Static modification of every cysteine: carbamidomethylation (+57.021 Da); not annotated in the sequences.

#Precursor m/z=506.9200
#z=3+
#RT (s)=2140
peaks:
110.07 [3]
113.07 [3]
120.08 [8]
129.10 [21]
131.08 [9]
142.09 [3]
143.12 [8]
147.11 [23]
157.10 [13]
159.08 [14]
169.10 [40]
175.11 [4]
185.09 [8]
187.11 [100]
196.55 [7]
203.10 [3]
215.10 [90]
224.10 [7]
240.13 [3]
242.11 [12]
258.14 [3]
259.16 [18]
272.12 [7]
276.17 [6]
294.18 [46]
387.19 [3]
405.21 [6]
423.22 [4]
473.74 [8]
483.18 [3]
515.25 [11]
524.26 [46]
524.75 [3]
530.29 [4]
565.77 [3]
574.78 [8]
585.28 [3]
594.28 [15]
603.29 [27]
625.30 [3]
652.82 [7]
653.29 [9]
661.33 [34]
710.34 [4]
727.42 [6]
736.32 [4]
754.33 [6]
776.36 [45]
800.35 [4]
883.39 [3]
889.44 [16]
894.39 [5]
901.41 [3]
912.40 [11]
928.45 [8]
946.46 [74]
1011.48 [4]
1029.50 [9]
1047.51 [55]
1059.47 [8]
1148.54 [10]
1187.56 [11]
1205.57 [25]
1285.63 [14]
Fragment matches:
187.11 a2
215.10 b2
946.46 y8
1047.51 y9
294.18 y2
776.36 y6
661.33 y5
603.29 y11++
1205.57 y11
147.11 y1
129.10 y1-H2O
889.44 y7
594.28 y11-H2O++
159.08 int(GT)
157.10 int(VG)
1187.56 y11-H2O
515.25 y9-H2O++
1148.54 y10
1029.50 y9-H2O
131.08 int(GT-CO)
928.45 y8-H2O
185.09 int(TT-H2O)
473.74 y8++
574.78 y10++
120.08 immonium F
272.12 int(DVG)
652.82 y12++
276.17 y2-H2O
405.21 y3-H2O
175.11 int(TT-CO)
423.22 y3
710.34 y13++
258.14 int(VGT)
110.07 immonium H
240.13 int(VGT-H2O)
203.10 int(TT)
483.18 int(DHTE)
387.19 int(TGLD)
565.77 y10-H2O++
Leading candidate: VDVGTTGLDHTEFK (prob. 99%)
Molecular formula: C66H103N17O24
Explained intensity: 76%
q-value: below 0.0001
Species: Sordaria macrospora
Neutral mass: 1517.738 Da
Residues whose order the peaks leave open: H10-T11

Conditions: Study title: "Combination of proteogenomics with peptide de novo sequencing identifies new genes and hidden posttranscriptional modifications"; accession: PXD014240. The sample material stems from Sordaria macrospora. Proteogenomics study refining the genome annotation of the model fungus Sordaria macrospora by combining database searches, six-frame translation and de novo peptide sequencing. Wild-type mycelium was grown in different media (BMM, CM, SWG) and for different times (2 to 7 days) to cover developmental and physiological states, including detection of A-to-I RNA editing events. Sample conditions: strain: R19027 (wild type); genotype: wild type; genome: PRJNA391581; material: mycelium; time: 7 days; medium: BMM liquid medium; method: trypsin digestion, pH 8. Protease: trypsin.